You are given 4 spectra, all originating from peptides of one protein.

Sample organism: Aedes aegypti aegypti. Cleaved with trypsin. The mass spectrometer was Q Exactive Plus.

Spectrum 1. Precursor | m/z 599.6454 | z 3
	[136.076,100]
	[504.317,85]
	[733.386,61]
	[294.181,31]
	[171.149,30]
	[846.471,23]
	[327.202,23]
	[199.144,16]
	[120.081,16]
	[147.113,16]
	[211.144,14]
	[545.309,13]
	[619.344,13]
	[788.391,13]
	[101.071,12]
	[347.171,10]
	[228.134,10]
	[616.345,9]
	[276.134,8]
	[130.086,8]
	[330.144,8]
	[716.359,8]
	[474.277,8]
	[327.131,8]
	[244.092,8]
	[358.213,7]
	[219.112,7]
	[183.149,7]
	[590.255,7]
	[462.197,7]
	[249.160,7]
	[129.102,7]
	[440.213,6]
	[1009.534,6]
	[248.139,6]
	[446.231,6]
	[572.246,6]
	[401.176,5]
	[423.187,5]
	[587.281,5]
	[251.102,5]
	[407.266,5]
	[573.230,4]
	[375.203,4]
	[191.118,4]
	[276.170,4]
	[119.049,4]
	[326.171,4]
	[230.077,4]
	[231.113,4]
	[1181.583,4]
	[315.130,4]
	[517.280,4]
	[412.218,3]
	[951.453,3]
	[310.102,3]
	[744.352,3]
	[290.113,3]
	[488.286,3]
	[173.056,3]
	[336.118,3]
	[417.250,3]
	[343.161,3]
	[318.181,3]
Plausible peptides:
1. VVQFAAGDYLNDPLFK: very strong
Fragment matches:
Imm-Q 101.07
Imm-F 120.08
y1-H2O 129.10
y1-NH3 130.09
Imm-Y 136.08
y1 147.11
a2 171.15
int. GD 173.06
int. PL-CO 183.15
int. FA-CO 191.12
b2 199.14
int. PL 211.14
int. FA 219.11
int. VQ 228.13
int. ND 230.08
int. AGD 244.09
int. QF-CO 248.14
int. QF 276.13
y2-H2O 276.17
y2 294.18
int. AAGD 315.13
int. DPL 326.17
int. NDP 327.13
b3 327.20
int. GDY 336.12
int. LND 343.16
int. QFA 347.17
int. PLF 358.21
int. VQF 375.20
y3 407.27
int. LNDP 440.21
y4 504.32
b5 545.31
b6 616.35
y5 619.34
y6-NH3 716.36
y6 733.39
b8 788.39
y7 846.47
b9 951.45
y8 1009.53
y10 1181.58

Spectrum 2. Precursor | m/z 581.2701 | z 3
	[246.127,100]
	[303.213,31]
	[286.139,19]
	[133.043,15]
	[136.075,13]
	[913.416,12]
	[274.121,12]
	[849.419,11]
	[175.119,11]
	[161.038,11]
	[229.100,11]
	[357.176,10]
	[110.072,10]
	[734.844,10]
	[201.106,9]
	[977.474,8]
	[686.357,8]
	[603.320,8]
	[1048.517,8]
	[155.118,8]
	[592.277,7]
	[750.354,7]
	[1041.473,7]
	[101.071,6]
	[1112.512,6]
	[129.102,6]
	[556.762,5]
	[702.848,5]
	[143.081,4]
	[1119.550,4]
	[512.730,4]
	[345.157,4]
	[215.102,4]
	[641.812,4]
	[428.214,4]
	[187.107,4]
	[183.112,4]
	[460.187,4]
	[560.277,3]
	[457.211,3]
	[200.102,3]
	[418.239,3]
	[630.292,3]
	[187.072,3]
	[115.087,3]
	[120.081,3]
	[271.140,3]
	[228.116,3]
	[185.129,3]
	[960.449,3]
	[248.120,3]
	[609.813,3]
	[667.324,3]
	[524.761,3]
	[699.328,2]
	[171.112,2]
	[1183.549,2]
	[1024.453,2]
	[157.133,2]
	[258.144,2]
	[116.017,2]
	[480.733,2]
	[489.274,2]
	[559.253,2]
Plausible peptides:
1. C[Carbamidomethyl]IADVAAQYM[Oxidation]NADKR: very strong
Fragment matches:
Imm-Q 101.07
int. AA-CO 115.09
a1 133.04
Imm-Y 136.08
int. AA 143.08
int. IA-CO 157.13
int. VA 171.11
y1 175.12
int. IA 185.13
int. AD 187.07
int. DV-CO 187.11
int. AQ 200.10
int. DV 215.10
a2 246.13
int. AAQ 271.14
b2 274.12
int. ADV 286.14
y2 303.21
b3 345.16
int. ADVA 357.18
y3 418.24
y7++ 457.21
b4 460.19
y4 489.27
y8-NH3++ 512.73
y9-CH4SO++ 524.76
y9++ 556.76
b5 559.25
y10-CH4SO++ 560.28
y10++ 592.28
y5 603.32
y11-CH4SO++ 609.81
b6 630.29
y11++ 641.81
y12-CH4SO++ 667.32
y6-CH4SO 686.36
y12++ 699.33
y13-CH4SO++ 702.85
y13++ 734.84
y6 750.35
y7-CH4SO 849.42
y7 913.42
y8-CH4SO 977.47
y8-NH3 1024.45
y8 1041.47
y9-CH4SO 1048.52
y9 1112.51
y10-CH4SO 1119.55
y10 1183.55

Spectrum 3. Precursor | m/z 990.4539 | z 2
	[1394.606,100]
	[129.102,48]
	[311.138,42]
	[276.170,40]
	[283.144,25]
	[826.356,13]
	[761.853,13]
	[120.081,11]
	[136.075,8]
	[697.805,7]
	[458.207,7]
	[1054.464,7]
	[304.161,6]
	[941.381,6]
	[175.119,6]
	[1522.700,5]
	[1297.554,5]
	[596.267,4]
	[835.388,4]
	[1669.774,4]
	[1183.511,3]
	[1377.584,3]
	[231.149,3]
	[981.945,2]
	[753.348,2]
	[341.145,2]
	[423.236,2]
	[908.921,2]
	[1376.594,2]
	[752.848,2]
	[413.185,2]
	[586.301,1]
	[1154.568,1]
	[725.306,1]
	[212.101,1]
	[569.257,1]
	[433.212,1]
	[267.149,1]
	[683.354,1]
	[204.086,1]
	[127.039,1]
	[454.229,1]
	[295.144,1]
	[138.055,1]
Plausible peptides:
1. YFFKPNELDTEYEER: very strong
Fragment matches:
Imm-F 120.08
Imm-Y 136.08
y1 175.12
int. PN 212.10
int. FF-CO 267.15
int. FK 276.17
a2 283.14
int. FF 295.14
y2 304.16
b2 311.14
int. PNE 341.15
int. FFK 423.24
int. PNEL 454.23
b3 458.21
int. PNELD 569.26
b4 586.30
y4 596.27
b5 683.35
y11++ 697.81
y5 725.31
y12-H2O++ 752.85
y12-H2O++ 13C 753.35
y12++ 761.85
y6 826.36
y13++ 835.39
y14++ 908.92
y7 941.38
precursor-NH3++ 981.95
y8 1054.46
y9 1183.51
y10 1297.55
y11-H2O 1376.59
y11-NH3 1377.58
y11 1394.61
y12 1522.70
y13 1669.77

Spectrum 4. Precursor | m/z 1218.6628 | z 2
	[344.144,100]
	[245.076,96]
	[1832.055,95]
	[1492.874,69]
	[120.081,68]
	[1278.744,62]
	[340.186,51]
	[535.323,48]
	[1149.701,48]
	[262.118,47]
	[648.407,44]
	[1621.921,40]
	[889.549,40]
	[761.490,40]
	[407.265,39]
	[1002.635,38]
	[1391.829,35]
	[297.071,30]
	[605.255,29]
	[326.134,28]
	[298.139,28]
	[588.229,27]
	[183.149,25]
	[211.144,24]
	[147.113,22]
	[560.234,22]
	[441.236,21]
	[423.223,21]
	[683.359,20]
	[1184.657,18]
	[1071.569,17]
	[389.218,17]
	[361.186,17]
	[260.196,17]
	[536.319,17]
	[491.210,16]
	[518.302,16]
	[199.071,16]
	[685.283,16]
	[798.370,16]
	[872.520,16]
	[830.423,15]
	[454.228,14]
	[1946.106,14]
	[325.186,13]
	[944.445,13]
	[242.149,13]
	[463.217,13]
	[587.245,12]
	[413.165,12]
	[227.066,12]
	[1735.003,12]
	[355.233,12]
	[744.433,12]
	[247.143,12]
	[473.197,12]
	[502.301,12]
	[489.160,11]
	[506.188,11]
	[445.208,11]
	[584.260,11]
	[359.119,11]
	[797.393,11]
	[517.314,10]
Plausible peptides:
1. EDVFNPLETLEFLQLLQFIK: strong
Fragment matches:
Imm-F 120.08
y1 147.11
int. PL-CO 183.15
int. PL 211.14
b2-H2O 227.07
int. LQ 242.15
b2 245.08
int. VF 247.14
y2 260.20
int. FN 262.12
int. NPL 325.19
b3-H2O 326.13
int. PLE 340.19
b3 344.14
int. LQL 355.23
int. VFN 361.19
int. FLQ 389.22
y3 407.27
int. PLET 441.24
int. NPLE 454.23
a4 463.22
b4-H2O 473.20
b4 491.21
int. FLQL 502.30
y4-H2O 517.31
y4 535.32
b5-H2O 587.25
b5-NH3 588.23
b5 605.26
y5 648.41
int. PLETLE 683.36
b6-NH3 685.28
y6 761.49
b7-NH3 798.37
y7-NH3 872.52
y7 889.55
y8 1002.64
y9 1149.70
y10 1278.74
y11 1391.83
y12 1492.87
y13 1621.92
y14 1735.00
y15 1832.06
y16 1946.11

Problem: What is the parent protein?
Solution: Uncharacterized protein (5565525, A0A903UIC5).

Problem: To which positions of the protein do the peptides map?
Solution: YFFKPNELDTEYEER (91-105), EDVFNPLETLEFLQLLQFIK (141-160), VVQFAAGDYLNDPLFK (170-185), CIADVAAQYMNADKR (226-240).

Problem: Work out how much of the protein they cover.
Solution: 66 out of 278 residues (24%).